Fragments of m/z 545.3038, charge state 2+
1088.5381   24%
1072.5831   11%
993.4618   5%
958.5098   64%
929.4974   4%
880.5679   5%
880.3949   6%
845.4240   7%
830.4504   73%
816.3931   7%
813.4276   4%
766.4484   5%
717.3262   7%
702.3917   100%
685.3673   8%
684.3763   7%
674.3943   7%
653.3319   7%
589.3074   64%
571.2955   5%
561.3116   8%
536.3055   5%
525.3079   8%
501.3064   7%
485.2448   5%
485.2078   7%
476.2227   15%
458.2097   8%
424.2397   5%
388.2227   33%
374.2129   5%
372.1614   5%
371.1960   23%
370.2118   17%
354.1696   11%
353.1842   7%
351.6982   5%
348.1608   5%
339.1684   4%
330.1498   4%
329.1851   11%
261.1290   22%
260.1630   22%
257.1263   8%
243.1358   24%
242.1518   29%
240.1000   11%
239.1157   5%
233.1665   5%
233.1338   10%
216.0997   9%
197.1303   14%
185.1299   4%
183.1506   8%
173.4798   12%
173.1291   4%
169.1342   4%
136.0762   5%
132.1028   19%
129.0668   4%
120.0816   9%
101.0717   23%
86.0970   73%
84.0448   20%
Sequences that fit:
1. M[Oxidation]LSQLIQQL, very strong
Modified residues: oxidation on M1
Molecular formula: C47H84N12O15S
Mass error: +2.8 ppm
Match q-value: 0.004
Protein match: Conserved oligomeric Golgi complex subunit 8 (COG8, Q96MW5)
Location: 208-216
Order not shown by the fragments: M1-L2
Peak annotations:
- imm Q-17, 84.04
- imm L/I, 86.10
- imm Q, 101.07
- y1, 132.10
- b2-64, 197.13
- SQ internal, 216.10
- a2, 233.13
- y2-18, 242.15
- y2-17, 243.14
- QQ internal, 257.13
- y2, 260.16
- b2, 261.13
- LSQ internal, 329.19
- b3-18, 330.15
- b3, 348.16
- y3-18, 370.21
- y3-17, 371.20
- y3, 388.22
- b4-18, 458.21
- b4, 476.22
- y4, 501.31
- b5-64, 525.31
- precursor-18^2, 536.31
- a5, 561.31
- b5-18, 571.30
- b5, 589.31
- a6, 674.39
- b6-18, 684.38
- b6-17, 685.37
- b6, 702.39
- b7-64, 766.45
- b7-17, 813.43
- b7, 830.45
- b8, 958.51

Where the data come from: Source organism: Homo sapiens. Take into account that no protease digestion was applied to these peptides. The peptides were measured on Orbitrap Fusion.